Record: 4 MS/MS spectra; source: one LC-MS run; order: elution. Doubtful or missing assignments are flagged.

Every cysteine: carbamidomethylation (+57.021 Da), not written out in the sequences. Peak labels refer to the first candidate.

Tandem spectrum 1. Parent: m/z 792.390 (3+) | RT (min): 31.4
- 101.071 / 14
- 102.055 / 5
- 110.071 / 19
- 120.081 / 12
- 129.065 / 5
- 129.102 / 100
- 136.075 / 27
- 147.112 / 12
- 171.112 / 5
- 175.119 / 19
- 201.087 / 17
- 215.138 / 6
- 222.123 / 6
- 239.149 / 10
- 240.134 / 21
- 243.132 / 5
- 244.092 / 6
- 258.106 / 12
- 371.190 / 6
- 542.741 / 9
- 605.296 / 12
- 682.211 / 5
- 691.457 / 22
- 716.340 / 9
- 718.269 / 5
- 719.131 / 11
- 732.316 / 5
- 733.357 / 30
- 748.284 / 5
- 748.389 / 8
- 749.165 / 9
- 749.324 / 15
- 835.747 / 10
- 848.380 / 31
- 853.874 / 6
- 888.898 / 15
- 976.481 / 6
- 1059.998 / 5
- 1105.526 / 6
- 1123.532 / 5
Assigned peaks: 175.12 y1; 605.30 y5; 733.36 y6; 848.38 y7; 976.48 y8; 1105.53 y9; 732.32 y12^2; 888.90 y15^2; 1123.53 y19^2; 716.34 y6-NH3; 239.15 b2-H2O; 240.13 b2-NH3; 120.08 b2-H2O^2; 371.19 internal QEL; 101.07 imm(Q); 102.06 imm(E)
Suggested sequence: KQELVAELDQDEKDQQNTSR selected as M+1
Confidence in the match: 90%
Chemical formula: C96H160N30O40; Residues the ladder does not order: Q2-V5, A6-L8, D9-D11, Q16-S19

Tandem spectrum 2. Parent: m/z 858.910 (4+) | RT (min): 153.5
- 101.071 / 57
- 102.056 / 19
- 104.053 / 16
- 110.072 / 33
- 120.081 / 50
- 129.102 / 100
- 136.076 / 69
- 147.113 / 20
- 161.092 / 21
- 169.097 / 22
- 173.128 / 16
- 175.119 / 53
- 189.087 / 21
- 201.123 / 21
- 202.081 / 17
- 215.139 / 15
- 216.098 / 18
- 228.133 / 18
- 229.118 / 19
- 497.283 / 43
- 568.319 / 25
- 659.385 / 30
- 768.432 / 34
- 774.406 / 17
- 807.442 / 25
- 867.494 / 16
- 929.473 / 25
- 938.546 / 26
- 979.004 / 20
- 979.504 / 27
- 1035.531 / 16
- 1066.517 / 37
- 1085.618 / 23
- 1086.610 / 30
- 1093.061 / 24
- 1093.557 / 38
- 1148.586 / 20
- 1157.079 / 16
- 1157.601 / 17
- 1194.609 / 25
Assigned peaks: 175.12 y1; 659.39 y5; 774.41 y6; 1066.52 y8; 1194.61 y9; 807.44 y12^2; 929.47 y14^2; 979.00 y15^2; 1093.06 y17^2; 1157.08 y18^2; 189.09 b2; 1148.59 y18-NH3^2; 161.09 a2; 101.07 imm(Q); 102.06 imm(E); 104.05 imm(M); 136.08 imm(Y); 979.50 y15^2 iso1; 1093.56 y17^2 iso1
Suggested sequence: TSQNSELN[+0.9840]NMQDLVEDYKKKYEDEINKR
Confidence in the match: 25%
Other possibilities: TSQN[+0.9840]SELNNMQDLVEDYKKKYEDEINKR - 20%; TSQNSELNN[+0.9840]MQDLVEDYKKKYEDEINKR - 15%; TSQ[+0.9840]NSELNNMQDLVEDYKKKYEDEINKR - 10%
Same sequence; the site is what is uncertain.

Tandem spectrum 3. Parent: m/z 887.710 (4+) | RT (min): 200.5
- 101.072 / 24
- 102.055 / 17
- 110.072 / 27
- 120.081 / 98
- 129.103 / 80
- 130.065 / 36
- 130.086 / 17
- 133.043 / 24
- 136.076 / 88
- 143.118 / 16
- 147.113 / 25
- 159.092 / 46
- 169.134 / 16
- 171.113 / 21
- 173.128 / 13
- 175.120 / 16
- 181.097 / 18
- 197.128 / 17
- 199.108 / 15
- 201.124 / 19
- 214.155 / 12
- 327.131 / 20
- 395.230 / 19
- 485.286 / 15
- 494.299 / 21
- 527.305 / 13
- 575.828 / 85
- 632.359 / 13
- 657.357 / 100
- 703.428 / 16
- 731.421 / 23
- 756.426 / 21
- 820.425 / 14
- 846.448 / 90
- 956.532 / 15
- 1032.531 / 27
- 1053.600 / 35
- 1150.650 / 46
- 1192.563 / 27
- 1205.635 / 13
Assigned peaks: 147.11 y1; 657.36 y7; 756.43 y8; 956.53 y10; 1053.60 y11; 527.31 y11^2; 1150.65 y12; 575.83 y12^2; 485.29 b4; 632.36 b5; 731.42 b6; 846.45 b7; 1032.53 b8; 1192.56 b9; 129.10 y1-H2O; 130.09 y1-NH3; 201.12 y2-NH3; 703.43 a6; 143.12 internal GI-CO; 169.13 internal VP-CO; 171.11 internal GI; 181.10 internal PT-H2O; 197.13 internal VP; 199.11 internal PT; 327.13 internal PGGD; 395.23 internal PPTV; 494.30 internal PPTVV; 101.07 imm(Q); 120.08 imm(F); 133.04 imm(C(cam)); 136.08 imm(Y); 159.09 imm(W)
Suggested sequence: RSIQFVDWCPTGFKVGINYQPPTVVPGGDLAK selected as M+1
Confidence in the match: 80%
Other possibilities: RSIQFVDWCPTGFKVGIN[+0.9840]YQPPTVVPGGDLAK - 5%

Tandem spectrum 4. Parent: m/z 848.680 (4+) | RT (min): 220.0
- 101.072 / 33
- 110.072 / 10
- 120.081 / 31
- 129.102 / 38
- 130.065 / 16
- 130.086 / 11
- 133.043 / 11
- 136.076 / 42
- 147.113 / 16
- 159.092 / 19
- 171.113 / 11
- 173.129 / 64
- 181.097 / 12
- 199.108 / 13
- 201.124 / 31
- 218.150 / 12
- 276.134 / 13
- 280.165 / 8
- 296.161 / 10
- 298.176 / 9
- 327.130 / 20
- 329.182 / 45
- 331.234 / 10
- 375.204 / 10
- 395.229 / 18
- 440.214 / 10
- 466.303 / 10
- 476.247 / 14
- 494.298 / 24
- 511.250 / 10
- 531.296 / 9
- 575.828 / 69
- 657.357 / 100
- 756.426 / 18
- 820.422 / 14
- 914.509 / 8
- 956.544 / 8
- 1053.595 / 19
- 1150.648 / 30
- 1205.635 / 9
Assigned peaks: 147.11 y1; 218.15 y2; 331.23 y3; 657.36 y7; 756.43 y8; 956.54 y10; 1053.60 y11; 1150.65 y12; 575.83 y12^2; 201.12 b2; 329.18 b3; 476.25 b4; 129.10 y1-H2O; 130.09 y1-NH3; 173.13 a2; 171.11 internal GI; 181.10 internal PT-H2O; 199.11 internal PT; 276.13 internal QF; 280.17 internal PTV-H2O; 296.16 internal PPT; 298.18 internal PTV; 327.13 internal PGGD; 375.20 internal QFV; 395.23 internal PPTV; 440.21 internal PGGDL; 494.30 internal PPTVV; 511.25 internal PGGDLA; 531.30 internal PTGFK; 101.07 imm(Q); 120.08 imm(F); 133.04 imm(C(cam)); 136.08 imm(Y); 159.09 imm(W)
Suggested sequence: SIQFVDWCPTGFKVGIN[+0.9840]YQPPTVVPGGDLAK
Confidence in the match: 50%
Other possibilities: SIQFVDWCPTGFKVGINYQ[+0.9840]PPTVVPGGDLAK - 30%; SIQFVDWCPTGFKVGINYQPPTVVPGGDLAK selected as M+1 - 10%

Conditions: Source organism: Homo sapiens. The sample: material: peripheral blood mononuclear cells; treatment: inflammatory stimulation plus dexamethasone; extract: cytoplasmic proteins. Digestion was done with trypsin. The spectra were recorded with HCD fragmentation.